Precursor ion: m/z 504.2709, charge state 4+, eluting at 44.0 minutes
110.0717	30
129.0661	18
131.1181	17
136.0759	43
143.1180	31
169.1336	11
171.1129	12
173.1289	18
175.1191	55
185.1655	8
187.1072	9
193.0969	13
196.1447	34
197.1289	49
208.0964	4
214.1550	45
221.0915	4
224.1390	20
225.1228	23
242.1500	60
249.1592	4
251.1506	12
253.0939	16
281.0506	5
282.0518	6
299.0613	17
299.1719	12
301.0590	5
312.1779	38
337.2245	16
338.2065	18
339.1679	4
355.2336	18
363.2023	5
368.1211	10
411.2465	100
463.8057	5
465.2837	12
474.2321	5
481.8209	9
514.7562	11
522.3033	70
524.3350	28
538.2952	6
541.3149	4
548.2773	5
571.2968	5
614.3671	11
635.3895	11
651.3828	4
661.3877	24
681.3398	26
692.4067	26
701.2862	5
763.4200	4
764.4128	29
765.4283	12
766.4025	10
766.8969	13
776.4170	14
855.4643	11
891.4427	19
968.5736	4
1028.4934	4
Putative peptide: QILQGLGYLHDN(deam)HIVHR
Confidence in the match: 99%
Could also be: none
Chemical formula: C90H140N28O25 | Order taken from the database: Q1-I2, Q4-L6, G7-Y8
Fragment assignments: y3 at 411.2465, b5-H2O at 522.3033, b2 at 242.1500, y1 at 175.1191, a2 at 214.1550, Imm-Y at 136.0759, y2 at 312.1779, internal GL-CO at 143.1180, Imm-H at 110.0717, y4 at 524.3350, b7-H2O at 692.4067, y11++ at 681.3398, y5 at 661.3877, b2-NH3 at 225.1228, b2-H2O at 224.1390, y7 at 891.4427, b3-NH3 at 338.2065, b3 at 355.2336, internal HD at 253.0939, b3-H2O at 337.2245, y6 at 776.4170, internal GY-CO at 193.0969, internal LH at 251.1506, internal LQG at 299.1719, internal GL at 171.1129, b4-H2O at 465.2837, y8++ at 514.7562, b6-H2O at 635.3895, internal HDN(deam) at 368.1211, y9++ at 571.2968, internal GY at 221.0915, y8 at 1028.4934

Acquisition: Sample organism: Homo sapiens. The protease used was trypsin. Fragmentation was carried out by HCD.